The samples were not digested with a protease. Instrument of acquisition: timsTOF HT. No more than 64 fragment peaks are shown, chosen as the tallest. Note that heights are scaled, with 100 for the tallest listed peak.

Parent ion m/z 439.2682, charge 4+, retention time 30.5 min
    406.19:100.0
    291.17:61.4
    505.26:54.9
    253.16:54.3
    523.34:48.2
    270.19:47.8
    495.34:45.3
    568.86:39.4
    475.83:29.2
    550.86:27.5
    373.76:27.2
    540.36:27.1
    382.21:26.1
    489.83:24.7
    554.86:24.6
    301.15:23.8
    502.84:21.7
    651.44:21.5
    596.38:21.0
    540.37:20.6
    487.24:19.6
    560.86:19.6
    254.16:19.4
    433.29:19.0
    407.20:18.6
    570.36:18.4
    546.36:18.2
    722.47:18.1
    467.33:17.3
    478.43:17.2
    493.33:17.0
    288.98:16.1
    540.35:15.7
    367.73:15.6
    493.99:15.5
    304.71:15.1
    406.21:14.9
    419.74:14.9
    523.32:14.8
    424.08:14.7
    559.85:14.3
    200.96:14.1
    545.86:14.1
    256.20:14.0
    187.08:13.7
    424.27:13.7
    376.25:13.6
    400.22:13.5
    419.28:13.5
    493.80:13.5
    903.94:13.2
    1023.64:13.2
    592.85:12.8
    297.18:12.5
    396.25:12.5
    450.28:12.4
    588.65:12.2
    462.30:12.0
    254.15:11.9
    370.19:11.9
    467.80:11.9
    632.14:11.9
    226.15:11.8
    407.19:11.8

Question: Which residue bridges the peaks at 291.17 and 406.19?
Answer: The gap equals 115.02 and corresponds to aspartate (D), which has a residue mass of 115.03.

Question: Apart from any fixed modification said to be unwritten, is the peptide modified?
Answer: No modifications to list.

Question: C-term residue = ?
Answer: Serine, symbol S.

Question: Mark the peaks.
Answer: y3 = 291.17, y4 = 406.19, y5 = 505.26, b2 = 270.19, b4 = 424.27, b5 = 523.34, b6 = 651.44, b8++ = 433.29, b9++ = 489.83, b11++ = 568.86, y5-H2O = 487.24, b2-NH3 = 253.16, b7-H2O++ = 373.76, b11-H2O++ = 559.85, internal VDGK = 400.22

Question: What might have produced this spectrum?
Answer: LRPGVKLTLSALVDGKS - 0.99

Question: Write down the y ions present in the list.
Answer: y3, y4 and y5.

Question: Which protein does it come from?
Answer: Non-selective voltage-gated ion channel VDAC2 (Vdac2, Q60930), residues 263 to 279.